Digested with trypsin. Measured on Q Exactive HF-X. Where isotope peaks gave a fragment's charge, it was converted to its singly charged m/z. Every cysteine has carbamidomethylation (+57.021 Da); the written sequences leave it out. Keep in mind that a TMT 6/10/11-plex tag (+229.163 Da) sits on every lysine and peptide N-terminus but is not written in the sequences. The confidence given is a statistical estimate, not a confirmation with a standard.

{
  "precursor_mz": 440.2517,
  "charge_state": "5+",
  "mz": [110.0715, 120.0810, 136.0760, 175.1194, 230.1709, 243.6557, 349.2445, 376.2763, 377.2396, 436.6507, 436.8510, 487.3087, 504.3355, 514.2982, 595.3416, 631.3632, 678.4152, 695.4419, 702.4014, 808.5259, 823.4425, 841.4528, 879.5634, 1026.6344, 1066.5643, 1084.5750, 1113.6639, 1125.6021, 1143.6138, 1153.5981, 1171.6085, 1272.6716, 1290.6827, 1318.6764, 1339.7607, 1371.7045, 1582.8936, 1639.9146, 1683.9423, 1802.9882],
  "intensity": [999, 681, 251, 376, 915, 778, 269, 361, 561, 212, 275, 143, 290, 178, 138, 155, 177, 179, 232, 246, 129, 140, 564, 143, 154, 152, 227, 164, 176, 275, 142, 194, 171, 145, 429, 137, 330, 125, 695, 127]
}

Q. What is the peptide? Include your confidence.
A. FHTSRPESFAIYKR 0.99

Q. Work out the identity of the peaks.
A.
110.07	immonium H
120.08	immonium F
136.08	immonium Y
175.12	y1
230.17	tag ion
349.24	a1
377.24	b1
436.65	parent-H2O^5+
436.85	parent-NH3^5+
514.30	b2
678.42	y3-NH3
695.44	y3
808.53	y4
841.45	b5-NH3
879.56	y5
1026.63	y6
1066.56	b7-H2O
1084.58	b7
1113.66	y7
1143.61	a8
1153.60	b8-H2O
1171.61	b8
1290.68	a9
1318.68	b9
1339.76	y9
1371.70	b10-H2O
1582.89	y11
1683.94	y12
1802.99	y13-H2O

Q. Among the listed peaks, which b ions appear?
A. b1, b2, b7, b8 and b9.

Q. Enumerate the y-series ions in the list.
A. y1, y3, y4, y5, y6, y7, y9, y11 and y12.

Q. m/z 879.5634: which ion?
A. That peak, m/z 879.5634, is y5: the last 5 residues (AIYKR), charge 1+.